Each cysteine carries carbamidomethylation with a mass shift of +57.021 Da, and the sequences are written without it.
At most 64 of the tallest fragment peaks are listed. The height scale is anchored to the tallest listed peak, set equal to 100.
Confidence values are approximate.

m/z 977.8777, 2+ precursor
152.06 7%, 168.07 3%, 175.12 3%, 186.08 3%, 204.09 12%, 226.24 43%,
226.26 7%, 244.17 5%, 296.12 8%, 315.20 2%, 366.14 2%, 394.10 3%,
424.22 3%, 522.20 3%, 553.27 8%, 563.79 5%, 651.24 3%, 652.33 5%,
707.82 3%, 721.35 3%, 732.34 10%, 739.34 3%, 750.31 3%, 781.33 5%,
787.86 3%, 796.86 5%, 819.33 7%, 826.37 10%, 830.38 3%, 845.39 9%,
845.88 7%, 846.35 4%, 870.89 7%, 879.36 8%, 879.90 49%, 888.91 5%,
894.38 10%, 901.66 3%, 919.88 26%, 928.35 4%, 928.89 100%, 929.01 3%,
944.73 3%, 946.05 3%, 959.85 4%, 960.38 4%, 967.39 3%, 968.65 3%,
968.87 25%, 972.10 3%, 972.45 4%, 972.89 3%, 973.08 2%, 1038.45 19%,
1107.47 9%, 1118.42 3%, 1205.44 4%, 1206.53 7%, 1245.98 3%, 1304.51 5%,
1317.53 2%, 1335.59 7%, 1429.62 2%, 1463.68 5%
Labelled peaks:
m/z 175.12: y(1)
m/z 553.27: y(5)
m/z 739.34: y(7)
m/z 826.37: y(8)
m/z 1038.45: y(10)
m/z 1205.44: y(11)
m/z 1304.51: y(12)
m/z 781.33: y(14)++
m/z 894.38: y(16)++
m/z 394.10: b(3)
m/z 522.20: b(4)
m/z 651.24: b(5)
m/z 750.31: b(6)
m/z 1107.47: y(11)-H3PO4
m/z 1206.53: y(12)-H3PO4
m/z 1335.59: y(13)-H3PO4
m/z 1463.68: y(14)-H3PO4
m/z 732.34: y(14)-H3PO4++
m/z 796.86: y(15)-H3PO4++
m/z 845.39: y(16)-H3PO4++
m/z 296.12: b(3)-H3PO4
m/z 424.22: b(4)-H3PO4
m/z 652.33: b(6)-H3PO4
m/z 819.33: b(7)-H3PO4
m/z 928.89: p-H3PO4++
m/z 968.87: p-H2O++
Best match: S(ph)PEKEVS(ph)PDSGEFGSSR (prob. 99%)
Modified residues: phosphorylation on S1 and phosphorylation on S7; Monoisotopic mass: 1953.7394 Da; Precursor error: +0.7 ppm; Explained intensity: 52%; Cleavages seen: 10 of 16

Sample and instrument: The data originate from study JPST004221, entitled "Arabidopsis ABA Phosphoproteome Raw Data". Material from Arabidopsis thaliana was analysed. The sample: strain: Col-0; genotype: wild type; material: root; treatment: abscisic acid (ABA); dose: 50 µM; time: 0 min; extract: phosphopeptide enrichment (HAMMOC). The peptides result from digestion with trypsin. Tandem mass spectra were obtained on Q Exactive by means of HCD fragmentation.